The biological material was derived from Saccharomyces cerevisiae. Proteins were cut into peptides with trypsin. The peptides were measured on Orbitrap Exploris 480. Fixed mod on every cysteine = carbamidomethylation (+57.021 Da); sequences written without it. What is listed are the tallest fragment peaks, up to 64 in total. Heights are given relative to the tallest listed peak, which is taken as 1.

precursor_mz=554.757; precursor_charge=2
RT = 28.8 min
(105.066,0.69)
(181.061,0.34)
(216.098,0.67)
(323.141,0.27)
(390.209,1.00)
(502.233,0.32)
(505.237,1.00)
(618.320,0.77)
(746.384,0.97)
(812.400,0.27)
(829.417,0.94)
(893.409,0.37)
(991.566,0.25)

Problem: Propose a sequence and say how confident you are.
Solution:
1) SQM[Oxidation]QLDSGAR, confident

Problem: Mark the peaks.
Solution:
| m/z | ion |
|---|---|
| 390.209 | y4+ |
| 505.237 | y5+ |
| 618.320 | y6+ |
| 746.384 | y7+ |
| 893.409 | y8+ |
| 216.098 | b2+ |
| 829.417 | y8-CH4SO+ |
| 502.233 | y9-H2O++ |

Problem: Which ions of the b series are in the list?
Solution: b2.

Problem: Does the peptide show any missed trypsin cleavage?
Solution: No missed sites.

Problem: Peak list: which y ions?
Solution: y4, y5, y6, y7 and y8.